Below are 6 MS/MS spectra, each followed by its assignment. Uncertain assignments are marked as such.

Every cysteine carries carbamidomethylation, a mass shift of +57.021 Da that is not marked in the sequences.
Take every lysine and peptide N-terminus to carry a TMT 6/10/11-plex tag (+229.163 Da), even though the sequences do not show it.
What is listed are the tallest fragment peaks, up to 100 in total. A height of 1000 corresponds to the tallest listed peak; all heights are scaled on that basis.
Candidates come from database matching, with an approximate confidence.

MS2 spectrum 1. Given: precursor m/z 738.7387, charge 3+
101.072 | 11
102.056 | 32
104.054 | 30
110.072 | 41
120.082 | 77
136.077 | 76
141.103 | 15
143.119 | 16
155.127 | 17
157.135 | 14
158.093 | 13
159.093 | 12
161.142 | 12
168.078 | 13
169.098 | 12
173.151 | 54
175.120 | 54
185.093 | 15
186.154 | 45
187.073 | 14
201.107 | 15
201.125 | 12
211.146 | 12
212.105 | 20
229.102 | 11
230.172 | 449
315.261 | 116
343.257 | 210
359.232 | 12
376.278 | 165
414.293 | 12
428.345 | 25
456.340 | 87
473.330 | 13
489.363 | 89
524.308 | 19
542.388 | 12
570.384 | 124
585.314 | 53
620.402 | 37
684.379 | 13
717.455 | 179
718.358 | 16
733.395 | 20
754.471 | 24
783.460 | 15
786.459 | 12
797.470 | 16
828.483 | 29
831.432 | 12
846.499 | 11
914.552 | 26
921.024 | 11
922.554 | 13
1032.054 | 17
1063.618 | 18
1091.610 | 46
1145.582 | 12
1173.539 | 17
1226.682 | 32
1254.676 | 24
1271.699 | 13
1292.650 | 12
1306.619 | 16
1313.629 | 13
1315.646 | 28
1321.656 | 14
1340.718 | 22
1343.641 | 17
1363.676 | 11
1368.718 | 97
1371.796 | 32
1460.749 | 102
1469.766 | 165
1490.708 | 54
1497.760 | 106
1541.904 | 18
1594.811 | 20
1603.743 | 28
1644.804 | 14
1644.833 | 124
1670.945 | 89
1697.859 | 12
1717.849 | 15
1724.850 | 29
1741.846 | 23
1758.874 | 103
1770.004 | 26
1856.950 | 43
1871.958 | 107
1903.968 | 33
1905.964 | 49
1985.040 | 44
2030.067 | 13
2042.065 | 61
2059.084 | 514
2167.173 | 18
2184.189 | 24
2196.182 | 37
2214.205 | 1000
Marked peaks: -
Candidates, best first: not identified

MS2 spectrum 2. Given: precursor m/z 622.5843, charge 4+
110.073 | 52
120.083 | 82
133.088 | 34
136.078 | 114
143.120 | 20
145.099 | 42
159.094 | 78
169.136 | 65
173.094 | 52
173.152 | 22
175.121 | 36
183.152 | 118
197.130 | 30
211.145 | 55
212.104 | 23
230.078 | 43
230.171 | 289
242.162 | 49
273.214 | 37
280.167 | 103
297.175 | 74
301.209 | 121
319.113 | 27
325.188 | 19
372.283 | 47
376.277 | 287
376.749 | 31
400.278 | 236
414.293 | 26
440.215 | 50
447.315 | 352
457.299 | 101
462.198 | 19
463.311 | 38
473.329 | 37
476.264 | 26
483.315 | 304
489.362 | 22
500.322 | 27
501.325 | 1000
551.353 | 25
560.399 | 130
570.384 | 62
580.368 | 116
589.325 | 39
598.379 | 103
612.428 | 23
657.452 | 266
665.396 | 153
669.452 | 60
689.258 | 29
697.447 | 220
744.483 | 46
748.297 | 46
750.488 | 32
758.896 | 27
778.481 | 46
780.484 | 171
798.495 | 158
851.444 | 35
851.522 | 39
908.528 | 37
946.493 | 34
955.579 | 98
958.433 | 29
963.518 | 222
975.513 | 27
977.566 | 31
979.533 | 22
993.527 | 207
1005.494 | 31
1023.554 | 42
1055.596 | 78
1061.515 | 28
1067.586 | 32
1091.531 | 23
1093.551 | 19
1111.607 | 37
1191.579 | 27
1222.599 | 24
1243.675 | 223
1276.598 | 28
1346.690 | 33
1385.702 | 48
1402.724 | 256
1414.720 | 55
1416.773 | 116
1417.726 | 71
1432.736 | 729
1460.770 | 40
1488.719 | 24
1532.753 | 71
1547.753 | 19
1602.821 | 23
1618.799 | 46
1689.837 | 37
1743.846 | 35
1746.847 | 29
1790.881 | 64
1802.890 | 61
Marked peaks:
m/z 376.277: y1 +K
m/z 447.315: y2 +A
m/z 560.399: y3 +L
m/z 657.452: y4 +P
m/z 744.483: y5 +S
m/z 955.579: y7 +PN
m/z 1222.599: y9 +ND(+37.95)
m/z 1432.736: y11 +PL
m/z 1547.753: y12 +D
m/z 1618.799: y13 +A
m/z 1689.837: y14 +A
m/z 1790.881: y15 +T
m/z 301.209: b1 +A
m/z 400.278: b2 +V
m/z 501.325: b3 +T
m/z 598.379: b4 +P
m/z 697.447: b5 +V
m/z 798.495: b6 +T
m/z 1055.596: b9 +AAD
m/z 1532.753: b13
m/z 1743.846: b15 +PN
m/z 1091.531: y8-17
m/z 1414.720: y11-18
m/z 483.315: b3-18
m/z 580.368: b4-18
m/z 780.484: b6-18
m/z 851.522: b7-18
m/z 273.214: a1
m/z 372.283: a2
m/z 473.329: a3
m/z 570.384: a4
m/z 669.452: a5
m/z 145.099: internal TA-28
m/z 169.136: internal PV-28
m/z 173.094: internal TA
m/z 183.152: internal PL-28
m/z 197.130: internal PV
m/z 211.145: internal PL
m/z 212.104: internal PN
m/z 325.188: internal PLN
m/z 440.215: internal DPLN
m/z 689.258: internal PLND(+37.95)PN
m/z 230.171: cleaved tag
Candidates, best first:
- AVTPVTAADPLNDPNSPLAK + a calcium ion in place of two protons (+37.947 Da) (site open), 0.90
Protein: Peptidoglycan-associated lipoprotein (opcL, Q0K7W6)

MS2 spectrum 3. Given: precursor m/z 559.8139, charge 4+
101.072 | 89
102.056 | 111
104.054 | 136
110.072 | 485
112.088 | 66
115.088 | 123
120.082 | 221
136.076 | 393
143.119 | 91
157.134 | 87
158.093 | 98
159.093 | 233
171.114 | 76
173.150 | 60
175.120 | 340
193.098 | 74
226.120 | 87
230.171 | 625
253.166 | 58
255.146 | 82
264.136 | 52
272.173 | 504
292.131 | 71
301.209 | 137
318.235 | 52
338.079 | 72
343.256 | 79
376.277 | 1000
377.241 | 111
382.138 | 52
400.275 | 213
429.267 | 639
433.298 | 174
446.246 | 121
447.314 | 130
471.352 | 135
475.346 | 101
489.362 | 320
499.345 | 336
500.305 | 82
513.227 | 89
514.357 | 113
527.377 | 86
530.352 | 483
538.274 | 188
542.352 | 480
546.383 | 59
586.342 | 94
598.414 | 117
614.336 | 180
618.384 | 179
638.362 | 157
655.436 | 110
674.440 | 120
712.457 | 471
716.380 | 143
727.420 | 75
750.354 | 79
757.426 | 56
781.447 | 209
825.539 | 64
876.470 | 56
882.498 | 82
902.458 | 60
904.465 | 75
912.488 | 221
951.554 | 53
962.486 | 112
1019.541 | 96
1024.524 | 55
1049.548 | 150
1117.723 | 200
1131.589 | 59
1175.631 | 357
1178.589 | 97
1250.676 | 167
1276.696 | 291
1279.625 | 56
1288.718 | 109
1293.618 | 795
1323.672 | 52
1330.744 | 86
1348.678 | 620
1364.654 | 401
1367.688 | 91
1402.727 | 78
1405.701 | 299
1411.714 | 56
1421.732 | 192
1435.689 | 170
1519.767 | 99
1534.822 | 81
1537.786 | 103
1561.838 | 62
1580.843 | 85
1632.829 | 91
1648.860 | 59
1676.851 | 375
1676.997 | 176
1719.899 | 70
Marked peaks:
m/z 376.277: y1 +K
m/z 489.362: y2 +I
m/z 674.440: y4 +NA
m/z 1411.714: y12
m/z 301.209: b1 +A
m/z 429.267: b2 +Q
m/z 542.352: b3 +I
m/z 655.436: b4 +L
m/z 712.457: b5 +G
m/z 825.539: b6 +L
m/z 1348.678: b12
m/z 1676.851: b15 +TIN
m/z 471.352: y2-18
m/z 1024.524: y7-17
m/z 514.357: a3
m/z 1648.860: a15
m/z 101.072: imm Q
m/z 230.171: cleaved tag
Candidates, best first:
- AQILGLANAGGDTINAIK plus a calcium ion in place of two protons (+37.947 Da), site not determined, 0.90
Protein: ABC transporter substrate-binding protein (H16_A3660, Q0K5K4)

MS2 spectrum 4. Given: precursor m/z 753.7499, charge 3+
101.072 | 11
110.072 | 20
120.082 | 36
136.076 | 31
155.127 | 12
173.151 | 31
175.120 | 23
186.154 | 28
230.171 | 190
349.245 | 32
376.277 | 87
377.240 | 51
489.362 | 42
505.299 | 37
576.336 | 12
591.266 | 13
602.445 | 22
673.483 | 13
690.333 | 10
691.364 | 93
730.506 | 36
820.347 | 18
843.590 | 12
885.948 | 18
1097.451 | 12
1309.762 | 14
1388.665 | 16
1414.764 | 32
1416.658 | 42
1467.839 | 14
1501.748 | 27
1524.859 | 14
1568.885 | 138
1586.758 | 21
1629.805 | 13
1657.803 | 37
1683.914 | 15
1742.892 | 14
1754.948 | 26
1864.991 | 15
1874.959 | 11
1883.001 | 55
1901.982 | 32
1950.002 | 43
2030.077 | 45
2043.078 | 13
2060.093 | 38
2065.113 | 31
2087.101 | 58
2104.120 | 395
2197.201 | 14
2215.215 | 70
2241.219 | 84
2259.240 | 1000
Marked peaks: -
Candidates, best first: no reliable match

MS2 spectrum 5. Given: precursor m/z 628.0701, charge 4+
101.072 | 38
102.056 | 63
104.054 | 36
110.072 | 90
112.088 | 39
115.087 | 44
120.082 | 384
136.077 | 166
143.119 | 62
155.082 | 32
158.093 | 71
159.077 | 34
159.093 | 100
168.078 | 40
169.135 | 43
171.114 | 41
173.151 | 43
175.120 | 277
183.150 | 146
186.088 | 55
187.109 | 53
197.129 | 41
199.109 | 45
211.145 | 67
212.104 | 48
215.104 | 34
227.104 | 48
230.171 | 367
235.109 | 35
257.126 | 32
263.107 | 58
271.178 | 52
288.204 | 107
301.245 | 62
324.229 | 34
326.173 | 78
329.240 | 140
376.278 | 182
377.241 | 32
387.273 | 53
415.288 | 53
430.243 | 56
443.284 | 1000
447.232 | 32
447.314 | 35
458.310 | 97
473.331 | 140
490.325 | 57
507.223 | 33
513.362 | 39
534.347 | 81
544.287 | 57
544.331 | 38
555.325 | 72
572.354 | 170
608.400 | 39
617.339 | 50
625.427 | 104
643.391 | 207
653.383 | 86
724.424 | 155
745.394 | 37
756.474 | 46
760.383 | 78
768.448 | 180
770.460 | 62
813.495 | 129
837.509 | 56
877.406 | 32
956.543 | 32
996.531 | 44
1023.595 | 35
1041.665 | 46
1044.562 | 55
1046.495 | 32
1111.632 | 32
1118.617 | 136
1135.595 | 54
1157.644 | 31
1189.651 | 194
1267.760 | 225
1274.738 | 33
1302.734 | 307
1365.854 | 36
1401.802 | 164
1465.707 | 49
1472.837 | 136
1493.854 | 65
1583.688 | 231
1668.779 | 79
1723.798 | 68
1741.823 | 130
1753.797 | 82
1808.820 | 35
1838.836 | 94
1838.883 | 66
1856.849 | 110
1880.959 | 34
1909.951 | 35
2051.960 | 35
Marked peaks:
m/z 175.120: y1 +R
m/z 288.204: y2 +L
m/z 387.273: y3 +V
m/z 458.310: y4 +A
m/z 572.354: y5 +N
m/z 643.391: y6 +A
m/z 756.474: y7 +L
m/z 813.495: y8 +G
m/z 1465.707: y14
m/z 1741.823: y16 +FE
m/z 1856.849: y17 +D
m/z 329.240: b1 +V
m/z 443.284: b2 +N
m/z 768.448: b5 +PID
m/z 1044.562: b7 +FE
m/z 1583.688: b12
m/z 1753.797: b14 +LG
m/z 2051.960: b17 +LAN
m/z 158.093: y1-17
m/z 271.178: y2-17
m/z 555.325: y5-17
m/z 1023.595: y10-17
m/z 1838.836: y17-18
m/z 301.245: a1
m/z 415.288: a2
m/z 143.119: internal LG-28
m/z 171.114: internal LG
m/z 183.150: internal PI-28
m/z 186.088: internal AN
m/z 211.145: internal PI
m/z 212.104: internal NP
m/z 257.126: internal ANA
m/z 326.173: internal PID
m/z 102.056: imm E
m/z 112.088: imm R-17
m/z 120.082: imm F
m/z 230.171: cleaved tag
Candidates, best first:
- VNPIDFENSEGNLGLANAVLR with a calcium ion in place of two protons (+37.947 Da); the site is not settled, 0.90
Protein: Adenylosuccinate lyase (purB, Q0K722)

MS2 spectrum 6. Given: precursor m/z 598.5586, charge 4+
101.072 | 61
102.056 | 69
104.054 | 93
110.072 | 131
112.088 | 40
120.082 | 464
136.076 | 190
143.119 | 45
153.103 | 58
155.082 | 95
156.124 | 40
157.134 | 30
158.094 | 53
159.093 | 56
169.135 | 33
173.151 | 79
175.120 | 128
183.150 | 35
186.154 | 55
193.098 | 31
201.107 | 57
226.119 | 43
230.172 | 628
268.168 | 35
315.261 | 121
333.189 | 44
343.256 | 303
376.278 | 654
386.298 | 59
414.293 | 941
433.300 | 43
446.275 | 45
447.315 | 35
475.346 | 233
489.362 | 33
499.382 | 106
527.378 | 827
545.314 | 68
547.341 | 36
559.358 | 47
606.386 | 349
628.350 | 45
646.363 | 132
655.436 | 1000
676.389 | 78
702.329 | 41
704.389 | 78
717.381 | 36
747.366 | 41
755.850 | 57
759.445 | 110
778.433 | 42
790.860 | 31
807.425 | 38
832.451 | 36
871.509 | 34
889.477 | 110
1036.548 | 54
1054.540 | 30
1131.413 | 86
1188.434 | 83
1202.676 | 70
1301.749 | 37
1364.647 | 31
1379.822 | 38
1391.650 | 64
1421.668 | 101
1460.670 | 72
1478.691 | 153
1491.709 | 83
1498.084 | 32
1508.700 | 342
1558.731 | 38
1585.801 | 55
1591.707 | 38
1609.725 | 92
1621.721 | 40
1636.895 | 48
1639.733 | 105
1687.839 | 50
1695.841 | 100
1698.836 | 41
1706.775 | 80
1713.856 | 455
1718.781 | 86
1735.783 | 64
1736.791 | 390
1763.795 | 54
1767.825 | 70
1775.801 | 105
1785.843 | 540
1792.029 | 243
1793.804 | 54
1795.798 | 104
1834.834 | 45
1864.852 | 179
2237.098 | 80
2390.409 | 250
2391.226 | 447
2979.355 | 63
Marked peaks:
m/z 376.278: y1 +K
m/z 475.346: y2 +V
m/z 606.386: y3 +M
m/z 1364.647: y10
m/z 1421.668: y11 +G
m/z 1508.700: y12 +S
m/z 1639.733: y13 +M
m/z 1736.791: y14 +P
m/z 1793.804: y15 +G
m/z 1864.852: y16 +A
m/z 343.256: b1 +I
m/z 414.293: b2 +A
m/z 527.378: b3 +I
m/z 655.436: b5 +AG
m/z 1785.843: b16
m/z 702.329: y11-18^2
m/z 1621.721: y13-18
m/z 1718.781: y14-18
m/z 1775.801: y15-18
m/z 1767.825: b16-18
m/z 315.261: a1
m/z 386.298: a2
m/z 499.382: a3
m/z 2391.226: p
m/z 155.082: internal GP
m/z 226.119: internal AGP
m/z 101.072: imm Q
m/z 104.054: imm M
m/z 136.076: imm Y
m/z 230.172: cleaved tag
Candidates, best first:
- IAIAGPMSGSVAQYGDMVK plus a calcium ion in place of two protons (+37.947 Da), site not determined, 0.90
Protein: ABC-type transporter, periplasmic component: HAAT family (livK1, Q0K8G3)

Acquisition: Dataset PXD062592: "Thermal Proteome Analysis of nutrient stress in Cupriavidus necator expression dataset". The sample is from Cupriavidus necator H16. The proteins underwent trypsin digestion. Instrument of acquisition: Q Exactive. Fragment m/z values are singly charged equivalents where a charge could be assigned, and as recorded otherwise.